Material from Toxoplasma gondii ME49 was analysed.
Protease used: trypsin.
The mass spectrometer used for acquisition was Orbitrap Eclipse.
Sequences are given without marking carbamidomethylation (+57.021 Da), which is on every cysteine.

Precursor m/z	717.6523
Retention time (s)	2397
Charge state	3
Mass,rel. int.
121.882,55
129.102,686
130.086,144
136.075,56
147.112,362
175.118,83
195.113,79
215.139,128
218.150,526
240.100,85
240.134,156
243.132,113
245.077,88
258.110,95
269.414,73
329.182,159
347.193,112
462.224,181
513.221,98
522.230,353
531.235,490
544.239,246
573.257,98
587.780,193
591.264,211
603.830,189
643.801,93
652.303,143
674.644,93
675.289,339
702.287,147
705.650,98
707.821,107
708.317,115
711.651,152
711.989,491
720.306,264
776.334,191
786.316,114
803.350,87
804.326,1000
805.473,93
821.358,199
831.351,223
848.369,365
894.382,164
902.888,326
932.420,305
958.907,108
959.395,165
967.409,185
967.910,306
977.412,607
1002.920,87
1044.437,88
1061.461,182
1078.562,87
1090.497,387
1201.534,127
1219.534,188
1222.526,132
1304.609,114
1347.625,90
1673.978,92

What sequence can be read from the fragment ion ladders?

The precursor sits at m/z 717.6523 with charge 3+, so the neutral mass is 2149.935 Da.

Reading from the C-terminal end, the y series starts at water plus a proton (19.018):
y1 147.112: +128.094 = K
y2 218.150: +71.038 = A
y3 347.193: +129.043 = E
y4 462.224: +115.031 = D
y5 591.264: +129.040 = E
y6 720.306: +129.042 = E
y7 848.369: +128.063 = Q
y8 977.412: +129.043 = E
y9 1090.497: +113.085 = L/I
y10 1219.534: +129.037 = E
y11 1347.625: +128.091 = K
Last y -> MH+ (whole peptide): 803.32 = an open gap

We read the b series from the N-terminus, starting from a proton (1.007):
b? 544.239: +543.232 = an open gap
b? 675.289: +131.050 = M
b? 804.326: +129.037 = E
b? 932.420: +128.094 = K
b? 1061.461: +129.041 = E

That gives [543.232 Da]MEKELEQEEDEAK; these steps do not settle the rest. I and L are not distinguished.

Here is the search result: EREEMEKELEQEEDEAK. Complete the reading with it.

Gap 543.232 -> EREE (543.229)
Calculated mass 2149.932 Da; observed 2149.935 Da.

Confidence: high
Ion assignments:
| m/z | ion |
|---|---|
| 147.112 | y1 +K |
| 218.150 | y2 +A |
| 347.193 | y3 +E |
| 462.224 | y4 +D |
| 591.264 | y5 +E |
| 720.306 | y6 +E |
| 848.369 | y7 +Q |
| 977.412 | y8 +E |
| 1090.497 | y9 +L |
| 1219.534 | y10 +E |
| 1347.625 | y11 +K |
| 674.644 | y16+++ |
| 544.239 | b4 |
| 675.289 | b5 +M |
| 804.326 | b6 +E |
| 932.420 | b7 +K |
| 1061.461 | b8 +E |
| 531.235 | b8++ |
| 587.780 | b9++ +L |
| 652.303 | b10++ +E |
| 902.888 | b14++ |
| 967.409 | b15++ +E |
| 1002.920 | b16++ +A |
| 129.102 | y1-H2O |
| 130.086 | y1-NH3 |
| 329.182 | y3-H2O |
| 573.257 | y5-H2O |
| 702.287 | y6-H2O |
| 831.351 | y7-NH3 |
| 959.395 | y8-H2O |
| 1201.534 | y10-H2O |
| 786.316 | b6-H2O |
| 1044.437 | b8-NH3 |
| 522.230 | b8-H2O++ |
| 707.821 | b11-NH3++ |
| 894.382 | b14-NH3++ |
| 958.907 | b15-NH3++ |
| 776.334 | a6 |
| 711.651 | precursor-H2O+++ |
| 711.989 | precursor-NH3+++ |
| 240.100 | internal EQ-H2O |
| 245.077 | internal ED |
| 258.110 | internal EQ |
| 708.317 | b11-NH3++ isotope |
| 967.910 | b15++ isotope |